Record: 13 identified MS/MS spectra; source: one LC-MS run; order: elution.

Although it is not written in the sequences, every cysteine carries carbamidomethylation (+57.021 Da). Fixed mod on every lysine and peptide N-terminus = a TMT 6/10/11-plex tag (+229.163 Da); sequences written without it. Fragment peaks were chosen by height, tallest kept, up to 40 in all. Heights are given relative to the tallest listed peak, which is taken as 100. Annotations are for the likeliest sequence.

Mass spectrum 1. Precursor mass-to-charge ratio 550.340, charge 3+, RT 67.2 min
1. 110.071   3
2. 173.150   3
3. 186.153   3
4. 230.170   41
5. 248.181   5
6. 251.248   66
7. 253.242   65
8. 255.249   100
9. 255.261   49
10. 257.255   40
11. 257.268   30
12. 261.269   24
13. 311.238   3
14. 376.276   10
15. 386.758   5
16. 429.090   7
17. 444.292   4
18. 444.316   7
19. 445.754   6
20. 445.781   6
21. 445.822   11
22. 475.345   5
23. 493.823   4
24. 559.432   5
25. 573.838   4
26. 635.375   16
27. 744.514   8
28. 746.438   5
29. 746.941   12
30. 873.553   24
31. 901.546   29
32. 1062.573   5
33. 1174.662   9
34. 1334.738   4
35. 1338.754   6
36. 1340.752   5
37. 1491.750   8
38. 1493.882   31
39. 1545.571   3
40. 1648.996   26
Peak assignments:
376.276,y1 +K
475.345,y2 +V
635.375,y3 +C
1062.573,y7
386.758,b3^2 +KGQ
901.546,b4 +E
1174.662,b6 +IC
559.432,a1
744.514,a3
873.553,a4
1648.996,precursor
230.170,cleaved tag
Ranked matches:
1) KGQEICVK [90%]
Chemical formula: C64[13C]12H132N15[15N]3O19S | Bonds covered: 6 of 7

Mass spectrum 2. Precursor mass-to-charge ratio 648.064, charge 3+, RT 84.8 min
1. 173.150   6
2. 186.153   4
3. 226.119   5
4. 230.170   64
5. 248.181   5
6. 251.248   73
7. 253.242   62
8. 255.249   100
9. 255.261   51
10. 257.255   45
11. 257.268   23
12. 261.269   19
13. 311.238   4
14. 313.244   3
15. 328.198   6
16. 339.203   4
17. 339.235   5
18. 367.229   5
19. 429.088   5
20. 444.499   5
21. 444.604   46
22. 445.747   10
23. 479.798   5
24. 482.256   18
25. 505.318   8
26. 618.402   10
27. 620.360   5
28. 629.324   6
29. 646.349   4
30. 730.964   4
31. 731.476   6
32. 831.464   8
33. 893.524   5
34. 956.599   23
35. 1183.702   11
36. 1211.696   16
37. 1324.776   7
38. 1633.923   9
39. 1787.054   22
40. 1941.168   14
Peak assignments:
505.318,y2 +KE
618.402,y3 +I
956.599,y6 +PQI
730.964,y8^2 +FK
367.229,b1 +H
482.256,b2 +D
629.324,b3 +F
1211.696,b6 +KPQ
1324.776,b7 +I
339.235,a1
1183.702,a6
230.170,cleaved tag
Ranked matches:
1) HDFKPQIIKE [90%]
Chemical formula: C82[13C]12H151N18[15N]3O22 | Bonds covered: 7 of 9 | Protein's organism: Cyprinodon variegatus

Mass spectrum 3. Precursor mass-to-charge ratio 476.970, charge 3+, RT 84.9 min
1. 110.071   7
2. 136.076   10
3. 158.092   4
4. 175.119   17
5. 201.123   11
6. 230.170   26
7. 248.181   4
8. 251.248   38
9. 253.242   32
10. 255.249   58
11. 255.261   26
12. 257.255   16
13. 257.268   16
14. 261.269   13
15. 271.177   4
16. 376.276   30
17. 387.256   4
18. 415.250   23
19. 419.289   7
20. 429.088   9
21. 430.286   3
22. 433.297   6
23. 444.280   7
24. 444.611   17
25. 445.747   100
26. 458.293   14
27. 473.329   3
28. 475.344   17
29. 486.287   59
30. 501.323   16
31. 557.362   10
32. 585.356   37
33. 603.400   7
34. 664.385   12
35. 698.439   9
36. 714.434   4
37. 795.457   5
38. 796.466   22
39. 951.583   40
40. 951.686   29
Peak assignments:
376.276,y1 +K
475.344,y2 +V
603.400,y3 +Q
415.250,b2 +GQ
486.287,b3 +A
585.356,b4 +V
698.439,b5 +L
714.434,y4-NH3
387.256,a2
458.293,a3
557.362,a4
230.170,cleaved tag
Ranked matches:
1) GQAVLQQVK [99%]
Chemical formula: C58[13C]8H115N15[15N]2O17 | Bonds covered: 7 of 8

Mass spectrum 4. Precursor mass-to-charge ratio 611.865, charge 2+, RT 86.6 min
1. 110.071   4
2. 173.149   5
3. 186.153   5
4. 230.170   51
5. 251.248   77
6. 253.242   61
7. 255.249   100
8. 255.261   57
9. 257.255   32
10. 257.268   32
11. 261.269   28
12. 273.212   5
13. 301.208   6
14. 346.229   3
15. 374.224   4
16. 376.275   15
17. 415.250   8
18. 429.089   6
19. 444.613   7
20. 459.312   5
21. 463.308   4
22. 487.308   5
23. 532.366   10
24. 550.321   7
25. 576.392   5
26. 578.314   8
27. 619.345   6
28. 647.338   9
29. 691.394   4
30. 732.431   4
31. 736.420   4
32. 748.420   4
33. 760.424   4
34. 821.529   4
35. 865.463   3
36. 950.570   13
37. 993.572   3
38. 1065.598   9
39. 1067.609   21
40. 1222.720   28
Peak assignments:
376.275,y1 +K
463.308,y2 +S
576.392,y3 +L
736.420,y4 +C
374.224,b2 +GS
487.308,b3 +L
647.338,b4 +C
760.424,b5 +L
346.229,a2
459.312,a3
619.345,a4
732.431,a5
1222.720,precursor
230.170,cleaved tag
Ranked matches:
1) GSLCLSK [90%]
Chemical formula: C47[13C]8H97N11[15N]2O15S | Bonds covered: 5 of 6

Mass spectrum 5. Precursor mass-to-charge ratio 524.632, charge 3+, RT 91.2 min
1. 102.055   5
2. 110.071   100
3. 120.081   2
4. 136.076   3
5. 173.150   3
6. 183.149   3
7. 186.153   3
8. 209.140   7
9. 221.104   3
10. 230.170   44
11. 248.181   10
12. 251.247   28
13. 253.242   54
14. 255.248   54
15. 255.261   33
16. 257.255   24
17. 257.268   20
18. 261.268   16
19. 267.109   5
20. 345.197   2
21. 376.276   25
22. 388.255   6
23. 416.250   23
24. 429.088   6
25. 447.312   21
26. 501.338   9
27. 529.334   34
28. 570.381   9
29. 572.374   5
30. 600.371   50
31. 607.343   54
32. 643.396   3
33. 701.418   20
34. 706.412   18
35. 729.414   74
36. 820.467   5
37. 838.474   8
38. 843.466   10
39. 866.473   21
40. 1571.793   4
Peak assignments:
376.276,y1 +K
447.312,y2 +A
607.343,y3 +C
706.412,y4 +V
843.466,y5 +H
416.250,b1 +W
529.334,b2 +L
600.371,b3 +A
729.414,b4 +E
866.473,b5 +H
345.197,y4-NH3^2
388.255,a1
501.338,a2
572.374,a3
701.418,a4
838.474,a5
267.109,int. EH
102.055,imm E
110.071,imm H
230.170,cleaved tag
Ranked matches:
1) WLAEHVCAK [99%]
Chemical formula: C66[13C]8H116N16[15N]2O17S | Bonds covered: 8 of 8 | Protein's organism: Cyprinodon variegatus

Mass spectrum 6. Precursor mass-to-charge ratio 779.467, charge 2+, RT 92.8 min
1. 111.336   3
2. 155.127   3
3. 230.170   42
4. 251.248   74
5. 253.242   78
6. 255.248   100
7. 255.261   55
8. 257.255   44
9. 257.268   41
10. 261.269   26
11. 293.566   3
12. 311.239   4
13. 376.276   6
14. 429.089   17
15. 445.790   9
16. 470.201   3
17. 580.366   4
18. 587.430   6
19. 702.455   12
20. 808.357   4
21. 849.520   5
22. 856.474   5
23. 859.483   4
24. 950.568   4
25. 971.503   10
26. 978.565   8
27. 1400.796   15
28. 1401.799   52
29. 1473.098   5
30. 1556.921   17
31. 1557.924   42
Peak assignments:
376.276,y1 +K
580.366,y3 +GF
856.474,y5 +FE
971.503,y6 +D
587.430,b1 +K
702.455,b2 +D
849.520,b3 +F
978.565,b4 +E
950.568,a4
1557.924,precursor
230.170,cleaved tag
Ranked matches:
1) KDFEGFK [90%]
Chemical formula: C65[13C]12H119N12[15N]3O18 | Bonds covered: 5 of 6

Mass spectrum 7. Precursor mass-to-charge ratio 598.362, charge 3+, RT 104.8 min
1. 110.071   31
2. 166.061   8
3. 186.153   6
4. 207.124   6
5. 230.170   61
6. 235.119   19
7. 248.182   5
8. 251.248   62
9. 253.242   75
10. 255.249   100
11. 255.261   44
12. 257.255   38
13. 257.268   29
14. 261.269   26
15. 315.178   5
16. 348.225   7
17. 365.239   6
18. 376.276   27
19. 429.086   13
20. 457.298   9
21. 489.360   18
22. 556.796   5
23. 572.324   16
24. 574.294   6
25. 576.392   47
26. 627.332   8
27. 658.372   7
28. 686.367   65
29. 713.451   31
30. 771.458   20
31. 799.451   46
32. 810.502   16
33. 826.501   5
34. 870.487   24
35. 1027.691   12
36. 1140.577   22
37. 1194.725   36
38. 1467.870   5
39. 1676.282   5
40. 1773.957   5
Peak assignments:
376.276,y1 +K
489.360,y2 +L
576.392,y3 +S
713.451,y4 +H
810.502,y5 +P
457.298,b3 +GAV
572.324,b4 +D
686.367,b6 +GG
799.451,b7 +L
870.487,b8 +A
348.225,y4-H2O^2
658.372,a6
771.458,a7
110.071,imm H
230.170,cleaved tag
Ranked matches:
1) GAVDGGLAIPHSLK [99%]
Chemical formula: C75[13C]8H139N19[15N]2O22 | Bonds covered: 10 of 13 | Protein's organism: Cyprinodon variegatus

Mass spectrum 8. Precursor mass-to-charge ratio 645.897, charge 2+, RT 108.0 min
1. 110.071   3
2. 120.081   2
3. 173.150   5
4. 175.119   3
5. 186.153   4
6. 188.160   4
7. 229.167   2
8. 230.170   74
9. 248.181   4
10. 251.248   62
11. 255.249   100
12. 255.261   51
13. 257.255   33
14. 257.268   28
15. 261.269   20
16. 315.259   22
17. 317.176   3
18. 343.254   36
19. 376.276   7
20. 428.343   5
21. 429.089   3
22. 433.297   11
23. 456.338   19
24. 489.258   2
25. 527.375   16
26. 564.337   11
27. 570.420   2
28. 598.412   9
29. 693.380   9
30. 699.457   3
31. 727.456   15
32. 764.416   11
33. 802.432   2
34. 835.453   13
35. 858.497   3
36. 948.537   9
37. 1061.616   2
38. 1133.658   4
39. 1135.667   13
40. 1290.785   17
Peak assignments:
376.276,y1 +K
433.297,y2 +G
564.337,y3 +M
693.380,y4 +E
764.416,y5 +A
835.453,y6 +A
948.537,y7 +I
343.254,b1 +L
456.338,b2 +I
527.375,b3 +A
598.412,b4 +A
727.456,b5 +E
858.497,b6 +M
315.259,a1
428.343,a2
570.420,a4
699.457,a5
1290.785,precursor
230.170,cleaved tag
Ranked matches:
1) LIAAEMGK [99%]
Chemical formula: C52[13C]8H105N11[15N]2O15S | Bonds covered: 7 of 7 | Protein's organism: Cyprinodon variegatus

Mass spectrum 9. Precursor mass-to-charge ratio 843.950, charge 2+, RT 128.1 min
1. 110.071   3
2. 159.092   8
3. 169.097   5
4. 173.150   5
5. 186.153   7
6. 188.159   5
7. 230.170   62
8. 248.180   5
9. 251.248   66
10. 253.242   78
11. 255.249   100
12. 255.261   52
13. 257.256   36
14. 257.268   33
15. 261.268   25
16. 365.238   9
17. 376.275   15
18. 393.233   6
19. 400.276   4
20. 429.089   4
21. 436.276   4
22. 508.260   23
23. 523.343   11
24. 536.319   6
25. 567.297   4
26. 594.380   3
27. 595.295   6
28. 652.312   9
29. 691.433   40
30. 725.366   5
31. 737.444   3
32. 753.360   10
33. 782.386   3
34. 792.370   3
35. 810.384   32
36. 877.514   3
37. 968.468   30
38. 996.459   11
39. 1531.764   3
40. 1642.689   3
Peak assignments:
376.275,y1 +K
523.343,y2 +F
594.380,y3 +A
691.433,y4 +P
877.514,y5 +W
393.233,b1 +Y
508.260,b2 +D
595.295,b3 +S
652.312,b4 +G
753.360,b5 +T
810.384,b6 +G
996.459,b7 +W
792.370,b6-H2O
365.238,a1
567.297,a3
725.366,a5
782.386,a6
968.468,a7
159.092,imm W
230.170,cleaved tag
Ranked matches:
1) YDSGTGWPAFK [99%]
Chemical formula: C74[13C]8H117N15[15N]2O21 | Bonds covered: 10 of 10 | Protein's organism: Cyprinodon variegatus

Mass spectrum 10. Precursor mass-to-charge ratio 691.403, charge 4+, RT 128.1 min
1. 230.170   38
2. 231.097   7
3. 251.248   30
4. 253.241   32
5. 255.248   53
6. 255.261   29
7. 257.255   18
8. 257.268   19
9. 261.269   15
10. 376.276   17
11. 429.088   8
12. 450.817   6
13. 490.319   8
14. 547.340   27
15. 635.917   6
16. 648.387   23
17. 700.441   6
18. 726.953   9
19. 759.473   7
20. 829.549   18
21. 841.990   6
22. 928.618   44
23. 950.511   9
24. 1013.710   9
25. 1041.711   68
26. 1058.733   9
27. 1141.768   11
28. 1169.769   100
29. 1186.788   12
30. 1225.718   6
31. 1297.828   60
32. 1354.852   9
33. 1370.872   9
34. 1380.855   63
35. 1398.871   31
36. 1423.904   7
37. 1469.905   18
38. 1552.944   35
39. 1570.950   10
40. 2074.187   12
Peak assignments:
376.276,y1 +K
490.319,y2 +N
547.340,y3 +G
648.387,y4 +T
950.511,y7 +SSQ
829.549,b3 +KLE
928.618,b4 +V
1041.711,b5 +L
1169.769,b6 +Q
1297.828,b7 +Q
1398.871,b8 +T
1469.905,b9 +A
1570.950,b10 +T
1380.855,b8-H2O
726.953,b9-NH3^2
1552.944,b10-H2O
841.990,b11-NH3^2
1013.710,a5
1141.768,a6
1370.872,a8
231.097,int. TE
230.170,cleaved tag
Ranked matches:
1) KLEVLQQTATEISSQTGNK [99%]
Chemical formula: C111[13C]12H211N28[15N]3O39 | Bonds covered: 13 of 18 | Protein's organism: Cyprinodon variegatus

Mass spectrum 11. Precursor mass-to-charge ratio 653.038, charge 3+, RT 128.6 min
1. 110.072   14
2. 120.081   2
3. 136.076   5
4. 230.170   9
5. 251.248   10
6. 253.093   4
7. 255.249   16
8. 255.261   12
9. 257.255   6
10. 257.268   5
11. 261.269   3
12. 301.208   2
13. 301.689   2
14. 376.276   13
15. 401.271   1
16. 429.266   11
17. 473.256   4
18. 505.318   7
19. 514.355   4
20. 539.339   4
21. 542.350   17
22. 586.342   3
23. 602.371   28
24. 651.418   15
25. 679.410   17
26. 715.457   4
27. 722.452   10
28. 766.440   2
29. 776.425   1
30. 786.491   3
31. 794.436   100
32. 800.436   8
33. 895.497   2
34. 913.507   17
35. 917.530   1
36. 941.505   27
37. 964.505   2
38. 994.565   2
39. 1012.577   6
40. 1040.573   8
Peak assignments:
376.276,y1 +K
505.318,y2 +E
602.371,y3 +P
301.689,y3^2
715.457,y4 +L
786.491,y5 +A
917.530,y6 +M
301.208,b1 +A
429.266,b2 +Q
542.350,b3 +L
679.410,b4 +H
794.436,b5 +D
941.505,b6 +F
1040.573,b7 +V
776.425,b5-H2O
401.271,a2
514.355,a3
651.418,a4
766.440,a5
913.507,a6
1012.577,a7
253.093,int. HD
110.072,imm H
120.081,imm F
230.170,cleaved tag
Ranked matches:
1) AQLHDFVMALPEK [99%]
Chemical formula: C84[13C]8H147N19[15N]2O23S | Bonds covered: 12 of 12

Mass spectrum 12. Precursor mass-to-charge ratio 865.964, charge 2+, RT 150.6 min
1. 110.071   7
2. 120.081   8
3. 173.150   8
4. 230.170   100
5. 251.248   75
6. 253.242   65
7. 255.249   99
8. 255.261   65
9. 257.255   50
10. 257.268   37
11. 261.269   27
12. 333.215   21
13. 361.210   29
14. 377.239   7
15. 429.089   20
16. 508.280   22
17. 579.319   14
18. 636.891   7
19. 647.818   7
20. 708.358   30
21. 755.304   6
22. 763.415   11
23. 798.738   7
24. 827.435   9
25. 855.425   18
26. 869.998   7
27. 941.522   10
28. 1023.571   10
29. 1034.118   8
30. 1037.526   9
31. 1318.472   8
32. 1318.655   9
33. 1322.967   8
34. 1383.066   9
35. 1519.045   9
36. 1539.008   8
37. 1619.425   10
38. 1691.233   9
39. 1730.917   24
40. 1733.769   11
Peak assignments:
763.415,y5
1023.571,y7 +FL
361.210,b1 +M
508.280,b2 +F
579.319,b3 +A
708.358,b4 +E
855.425,b5 +F
1037.526,b7-H2O
333.215,a1
827.435,a5
1730.917,precursor
120.081,imm F
230.170,cleaved tag
Ranked matches:
1) MFAEFLSNEGK [99%]
Chemical formula: C73[13C]8H125N15[15N]2O22S | Bonds covered: 6 of 10 | Protein's organism: Cyprinodon variegatus

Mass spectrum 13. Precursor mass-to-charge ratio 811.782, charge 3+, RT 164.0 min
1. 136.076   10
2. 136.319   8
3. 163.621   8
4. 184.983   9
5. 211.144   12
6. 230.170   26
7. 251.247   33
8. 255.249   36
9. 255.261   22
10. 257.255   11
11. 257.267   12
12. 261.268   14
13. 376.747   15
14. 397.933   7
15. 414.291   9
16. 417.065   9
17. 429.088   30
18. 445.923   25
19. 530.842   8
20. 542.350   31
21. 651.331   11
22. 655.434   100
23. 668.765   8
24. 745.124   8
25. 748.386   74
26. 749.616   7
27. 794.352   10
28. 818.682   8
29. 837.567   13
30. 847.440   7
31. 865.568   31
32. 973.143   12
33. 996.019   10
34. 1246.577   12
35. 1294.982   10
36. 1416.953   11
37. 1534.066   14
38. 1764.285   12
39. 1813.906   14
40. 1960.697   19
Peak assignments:
651.331,y3 +CDK
748.386,y4 +P
414.291,b2 +AI
542.350,b4 +GA
655.434,b5 +L
865.568,b7 +PL
136.076,imm Y
230.170,cleaved tag
Ranked matches:
1) AIGALPLIQGEYMVPCDK [90%]
Chemical formula: C104[13C]8H183N23[15N]2O30S2 | Bonds covered: 6 of 17 | Protein's organism: Cyprinodon variegatus

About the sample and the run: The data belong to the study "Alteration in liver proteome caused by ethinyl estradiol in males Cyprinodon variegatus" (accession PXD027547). This one is from Cyprinodon variegatus. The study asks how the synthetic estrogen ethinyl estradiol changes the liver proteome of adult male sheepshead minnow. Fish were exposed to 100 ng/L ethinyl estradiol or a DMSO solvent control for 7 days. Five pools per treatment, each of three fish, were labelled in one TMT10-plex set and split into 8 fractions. Liver proteins extracted in urea/thiourea/CHAPS by sonication, acetone precipitated, trypsin digested, TMT10-plex labelled, pooled, high-pH reversed-phase fractionated into 8 fractions; nanoLC (EASY-nLC) ESI-MS/MS on LTQ Orbitrap Elite. Recorded for this sample: run type: fraction series; material: liver; sex: male; TMT mix: 5 ethinyl estradiol 100 ng/L pools and 5 solvent control (DMSO) pools; time: 7 days exposure. Peptides were generated by digestion with trypsin. The measurements were made on LTQ Orbitrap Elite.